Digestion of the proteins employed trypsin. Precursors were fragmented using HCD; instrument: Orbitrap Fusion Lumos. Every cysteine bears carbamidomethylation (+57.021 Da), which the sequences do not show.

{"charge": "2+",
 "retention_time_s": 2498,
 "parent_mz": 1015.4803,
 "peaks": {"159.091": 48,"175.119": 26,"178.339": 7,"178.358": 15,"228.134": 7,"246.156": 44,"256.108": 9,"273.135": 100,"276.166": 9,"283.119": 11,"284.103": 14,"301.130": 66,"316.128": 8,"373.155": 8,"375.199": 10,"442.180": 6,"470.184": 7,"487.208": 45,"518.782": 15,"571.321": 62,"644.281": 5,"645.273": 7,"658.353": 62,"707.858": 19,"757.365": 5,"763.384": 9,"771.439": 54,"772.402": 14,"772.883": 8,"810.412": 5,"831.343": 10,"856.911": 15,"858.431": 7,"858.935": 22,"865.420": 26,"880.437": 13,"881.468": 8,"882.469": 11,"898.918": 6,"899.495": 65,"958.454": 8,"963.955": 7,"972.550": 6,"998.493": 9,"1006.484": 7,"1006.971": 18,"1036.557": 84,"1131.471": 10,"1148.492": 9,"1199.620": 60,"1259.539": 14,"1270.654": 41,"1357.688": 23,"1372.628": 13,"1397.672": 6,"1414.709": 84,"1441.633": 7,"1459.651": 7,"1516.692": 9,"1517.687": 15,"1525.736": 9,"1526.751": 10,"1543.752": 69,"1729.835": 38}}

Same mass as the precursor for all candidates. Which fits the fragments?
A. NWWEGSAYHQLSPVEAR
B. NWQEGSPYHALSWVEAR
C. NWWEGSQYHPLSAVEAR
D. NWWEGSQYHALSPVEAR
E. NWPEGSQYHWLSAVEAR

Option: A; peptide: NWWEGSAYHQLSPVEAR. How many b and y ions does each candidate match? 23 for A, 7 for B, 13 for C, 19 for D and 7 for E.

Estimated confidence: confident, 99%
Peak assignments:
159.091 → W immonium
175.119 → y1
246.156 → y2
273.135 → a2
283.119 → b2-18
284.103 → b2-17
301.130 → b2
316.128 → internal WE
375.199 → y3
470.184 → b3-17
487.208 → b3
518.782 → y9(2+)
571.321 → y5
658.353 → y6
707.858 → y13(2+)
771.439 → y7
831.343 → b7
856.911 → y15-17(2+)
865.420 → y15(2+)
882.469 → y8-17
899.495 → y8
958.454 → y16(2+)
1006.484 → prec-18(2+)
1006.971 → prec-17(2+)
1036.557 → y9
1131.471 → b9
1199.620 → y10
1270.654 → y11
1357.688 → y12
1397.672 → y13-17
1414.709 → y13
1441.633 → b12-18
1459.651 → b12
1525.736 → y14-18
1526.751 → y14-18 M+1
1543.752 → y14
1729.835 → y15